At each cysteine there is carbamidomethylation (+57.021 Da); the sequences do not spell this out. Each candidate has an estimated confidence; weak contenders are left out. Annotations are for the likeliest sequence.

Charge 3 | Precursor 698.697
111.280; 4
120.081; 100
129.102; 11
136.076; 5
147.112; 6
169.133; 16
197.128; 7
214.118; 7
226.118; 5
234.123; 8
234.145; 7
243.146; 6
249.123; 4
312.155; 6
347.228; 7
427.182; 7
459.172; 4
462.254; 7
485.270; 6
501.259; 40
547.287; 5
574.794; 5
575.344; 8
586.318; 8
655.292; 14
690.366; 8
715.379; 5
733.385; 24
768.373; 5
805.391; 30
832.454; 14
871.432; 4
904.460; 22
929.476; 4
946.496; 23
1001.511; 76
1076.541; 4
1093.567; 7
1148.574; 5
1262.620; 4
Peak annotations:
y1 +K	147.112
y2 +S	234.145
y3 +L	347.228
y4 +D	462.254
y5 +L	575.344
y6 +D	690.366
y7 +D	805.391
y8 +V	904.460
y9 +P	1001.511
y9++	501.259
y10 +F	1148.574
y10++	574.794
y11 +N	1262.620
b2 +NK	243.146
b4 +LE	485.270
b5 +T	586.318
b6 +F	733.385
b7 +V	832.454
b8 +N	946.496
b9 +F	1093.567
b9++	547.287
y1-H2O	129.102
b2-NH3	226.118
b6-H2O	715.379
b8-NH3	929.476
b9-NH3	1076.541
int(PV-CO)	169.133
int(PV)	197.128
int(VN)	214.118
int(TF)	249.123
int(PVD)	312.155
int(PVDD)	427.182
int(DDLD)	459.172
int(PVDDLD)	655.292
imm. F	120.081
Leading candidate: NKLETFVNFPVDDLDLSK (confidence 0.99)
Modified residues: none
Molecular formula: C95H148N22O31
Monoisotopic mass: 2093.0681 Da
Protein match: ubiquitinyl hydrolase 1 (AXG93_3128s1050, A0A176WDZ8)
Position in protein: 877-894
Observed mass: 2093.069 Da

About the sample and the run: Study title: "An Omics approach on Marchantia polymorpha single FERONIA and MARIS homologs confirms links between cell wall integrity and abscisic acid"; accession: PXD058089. Organism(s): Marchantia polymorpha. The digestion used trypsin. Recorded with HCD fragmentation (instrument: Q Exactive Plus).